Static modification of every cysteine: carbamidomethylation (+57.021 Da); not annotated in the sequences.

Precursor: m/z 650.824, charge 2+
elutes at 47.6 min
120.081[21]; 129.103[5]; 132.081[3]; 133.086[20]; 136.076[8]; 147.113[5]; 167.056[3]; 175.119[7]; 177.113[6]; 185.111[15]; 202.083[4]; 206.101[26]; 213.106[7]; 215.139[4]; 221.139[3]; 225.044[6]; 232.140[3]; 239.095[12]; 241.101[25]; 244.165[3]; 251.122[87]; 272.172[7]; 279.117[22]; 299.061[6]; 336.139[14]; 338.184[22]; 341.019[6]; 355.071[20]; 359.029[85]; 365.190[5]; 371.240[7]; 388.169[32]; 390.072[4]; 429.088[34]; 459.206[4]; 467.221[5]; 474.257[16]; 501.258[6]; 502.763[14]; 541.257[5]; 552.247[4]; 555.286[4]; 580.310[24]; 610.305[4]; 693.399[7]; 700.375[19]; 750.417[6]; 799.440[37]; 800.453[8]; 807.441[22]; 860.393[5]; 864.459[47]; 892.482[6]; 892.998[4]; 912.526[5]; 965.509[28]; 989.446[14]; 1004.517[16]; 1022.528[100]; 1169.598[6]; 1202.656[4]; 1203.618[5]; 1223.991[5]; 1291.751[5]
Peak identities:
y1+ +R 175.119
y2+ +Y 338.184
y3+ +E 467.221
y4+ +L 580.310
y5+ +L 693.399
y6+ +G 750.417
y7+ +G 807.441
y8+ +G 864.459
y9+ +T 965.509
y10+ +G 1022.528
y11+ +F 1169.598
b2+ +MF 279.117
b3+ +G 336.139
y9-H2O++ 474.257
y10-H2O+ 1004.517
y10-H2O++ 502.763
a2+ 251.122
imm(F) 120.081
imm(Y) 136.076
Top hit: MFGTGGGLLEYR 99%
Modifications: none; Elemental formula: C58H89N15O17S; Monoisotopic mass: 1299.6282 Da; Cleavages seen: 11 of 11; Measured neutral mass: 1299.633 Da; Residues whose order the peaks leave open: none

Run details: Sample origin: Homo sapiens. Precursor fragmentation: HCD.